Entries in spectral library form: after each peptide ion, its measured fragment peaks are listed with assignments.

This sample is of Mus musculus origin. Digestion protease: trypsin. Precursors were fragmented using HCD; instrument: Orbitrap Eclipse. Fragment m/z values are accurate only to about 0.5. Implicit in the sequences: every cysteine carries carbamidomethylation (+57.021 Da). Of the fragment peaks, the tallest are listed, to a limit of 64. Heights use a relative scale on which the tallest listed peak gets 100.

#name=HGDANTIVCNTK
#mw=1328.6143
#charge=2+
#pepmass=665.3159
175.34 1.79
195.16 5.19 <b2>
215.02 1.36
217.10 1.25
235.12 1.92
242.13 1.79
248.19 2.25 <y2>
272.21 4.69
277.05 1.89
279.17 1.15
289.12 1.88
292.02 1.52
310.18 2.26 <b3>
349.22 3.13
355.22 1.44
357.79 1.14
362.25 2.87 <y3>
371.14 2.11
376.11 1.48
381.24 1.41
382.17 1.92
388.10 1.49
402.18 1.28
404.26 1.14
404.98 1.97
406.23 3.80
419.21 2.20
434.26 1.33
436.29 100.00
437.87 1.94
487.18 1.09
495.16 2.06 <b5>
500.10 1.31
505.23 6.79 <y4-NH3>
516.15 1.92
522.31 7.35 <y4>
533.37 7.28
534.43 2.46
551.34 15.11
552.24 1.07
591.41 1.05
596.29 1.73
601.37 4.85
605.19 1.27
613.06 1.02
619.53 1.20
620.43 1.07
621.38 5.61 <y5>
630.26 3.38
631.20 1.57
637.30 4.06
647.34 7.30
648.31 11.08
655.05 1.02
656.54 11.91 <prec-H2O 2+>
668.02 2.63
681.41 1.70
691.54 1.31
709.38 3.60 <b7>
808.39 6.04 <b8>
835.41 1.75
949.42 1.47
968.44 1.95
1020.56 1.27
How sure: 99%

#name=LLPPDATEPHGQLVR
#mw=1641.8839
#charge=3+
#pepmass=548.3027
199.17 15.89 <a2>
201.12 2.94
215.14 4.74
227.13 6.34 <b2>
230.14 6.66
243.13 3.97
244.16 3.13
343.20 3.39
355.26 3.32
360.42 3.54
361.28 2.84
377.33 3.46
394.58 4.01
403.95 18.28 <y7 2+>
419.21 3.78 <b8 2+>
423.27 4.30
428.24 5.60
434.92 4.95
435.44 4.66
440.88 16.03 <y12 3+>
458.31 3.18
467.05 3.02
468.18 5.05
473.01 100.00 <y13 3+>
474.39 2.92
480.94 3.72
491.64 7.07
502.96 3.78
503.97 5.33
506.29 3.44
515.64 4.03
530.30 5.89
531.18 2.83
539.36 13.01
542.44 3.85
554.43 5.61
572.33 8.93 <y5>
583.21 4.65
584.15 9.03
611.18 10.43
612.09 6.63
639.36 3.77
648.03 11.64
649.33 3.32
650.26 6.55
651.42 4.74
660.51 29.22 <y12 2+>
681.25 3.50
682.16 5.75
704.59 3.82
708.81 32.08 <y13 2+>
709.44 10.76 <y6>
752.31 6.25
753.47 9.28
763.27 3.47
764.30 5.72
765.62 3.37 <y14 2+>
806.49 11.51 <y7>
853.46 4.02
855.57 15.77
869.45 8.19
938.48 3.71
939.49 13.80
949.67 5.00
How sure: 99%

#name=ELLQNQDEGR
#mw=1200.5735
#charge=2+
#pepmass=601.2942
197.11 9.51
204.21 13.23
213.06 4.61
214.19 4.19
214.84 4.17
215.20 46.79 <a2>
217.06 4.00
225.18 16.32 <b2-H2O>
232.15 16.93 <y2>
242.18 20.74
243.19 50.45 <b2>
244.16 9.40
245.08 5.95
258.25 7.64
260.24 4.99
310.17 10.92
338.25 14.71 <b3-H2O>
341.17 6.03
342.15 8.26
355.27 6.75
356.13 12.99 <b3>
359.23 4.71
361.21 19.51 <y3>
371.12 6.97
373.21 6.38
389.09 4.98
407.28 25.20
414.91 19.04
423.74 16.76 <y7 2+>
455.15 5.79
462.83 7.14
471.77 12.19
476.34 22.08 <y4>
478.66 4.54
480.22 15.54 <y8 2+>
484.35 6.33 <b4>
492.78 4.27
500.91 4.06
502.26 5.83
504.13 4.56
528.71 3.99
539.39 4.91
552.18 5.69
563.24 5.06
569.10 4.82
581.36 8.18 <b5-NH3>
583.56 22.43
586.05 4.02
587.31 8.41 <y5-NH3>
592.50 4.45
604.34 21.99 <y5>
666.37 4.05
701.27 13.47 <y6-NH3>
718.41 100.00 <y6>
812.32 5.74
828.31 9.34 <y7-H2O>
829.39 36.86 <y7-NH3>
830.24 5.72 <y7-NH3 isotope>
846.35 76.11 <y7>
847.36 7.98 <y7 isotope>
857.48 8.98
924.40 5.71
942.40 5.72
959.45 58.68 <y8>
How sure: 99%

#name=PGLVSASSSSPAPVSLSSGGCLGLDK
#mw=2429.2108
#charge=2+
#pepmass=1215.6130
185.09 14.93
187.23 39.89
215.13 12.83
217.20 12.71
218.14 14.82
240.21 23.97 <a3>
262.30 12.30 <y2>
268.22 100.00 <b3>
282.13 14.92
295.19 12.48
300.15 15.36
310.20 15.23
328.09 13.00
339.28 47.12 <a4>
367.25 43.80 <b4>
369.14 12.05
371.18 11.90
374.46 12.01
408.30 29.03
415.03 11.99
426.51 16.80
429.22 14.40
431.35 12.96
432.31 39.23 <y4>
436.30 20.09 <b5-H2O>
454.44 32.03 <b5>
497.33 11.88 <a6>
506.73 26.68
525.34 25.90 <b6>
541.43 11.98
543.27 12.61
545.50 29.74 <y5>
560.35 15.99
563.30 31.54
571.21 14.31
582.33 13.72
612.36 13.77 <b7>
627.47 15.15
656.22 12.92
661.18 12.72
663.31 14.49
675.31 13.95
681.26 14.05
687.07 14.20
702.21 13.44
710.46 12.42
762.38 26.71 <y7>
768.39 13.35 <b9-H2O>
775.22 15.15
819.43 52.73 <y8>
821.17 13.71
825.31 12.44
837.34 21.75
855.48 30.32 <b10-H2O>
873.50 44.09 <b10>
902.05 11.81
906.36 61.43 <y9>
939.48 12.45
950.54 14.47
991.09 16.89
993.46 93.07 <y10>
1023.42 17.37
1041.56 32.06 <b12>
1074.41 15.50
How sure: 99%